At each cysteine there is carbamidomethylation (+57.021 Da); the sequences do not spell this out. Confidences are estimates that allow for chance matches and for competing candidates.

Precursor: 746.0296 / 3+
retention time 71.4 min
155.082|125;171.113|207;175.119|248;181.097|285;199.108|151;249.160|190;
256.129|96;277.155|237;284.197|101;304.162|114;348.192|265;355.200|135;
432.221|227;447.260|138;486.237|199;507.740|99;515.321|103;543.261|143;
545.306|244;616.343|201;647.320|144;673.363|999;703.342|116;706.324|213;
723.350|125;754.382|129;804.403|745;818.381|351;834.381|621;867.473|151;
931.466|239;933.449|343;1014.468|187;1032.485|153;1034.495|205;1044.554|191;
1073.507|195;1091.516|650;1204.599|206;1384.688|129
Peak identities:
171.113	internal-AV
175.119	y1
181.097	internal-PT-18
199.108	internal-PT
256.129	internal-PSA
304.162	y2
355.200	internal-PSAV
432.221	y3
486.237	b5
543.261	b6
545.306	y4
616.343	y5
673.363	y6
706.324	b7
804.403	y7
834.381	b8
933.449	y8
1014.468	b10-18
1032.485	b10
1034.495	y9
1073.507	y10-18
1091.516	y10
1204.599	y11
1384.688	y13-18
Candidates: {"MPSAVGYQPTLGTEMGALQER": 0.99}
Modifications: none; Elemental formula: C95H154N26O32S2; Theoretical neutral mass: 2235.0664 Da; Precursor mass error: +0.3 ppm; Share of listed intensity explained: 72%; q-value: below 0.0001; Source protein: ATP synthase subunit beta, chloroplastic (atpB, D1J7B4); Protein positions: 281-301; Measured neutral mass: 2235.067 Da

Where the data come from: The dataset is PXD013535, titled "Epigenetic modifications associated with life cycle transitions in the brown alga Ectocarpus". In terms of species, the sample is from Ectocarpus siliculosus. The sample: strain: Ec32; material: histones from isolated nuclei; extract: acid-extracted histones, SDS-PAGE gel band, protease digest. Protein digestion was performed with trypsin. The spectra come from Q Exactive HF-X, and fragmentation was by HCD.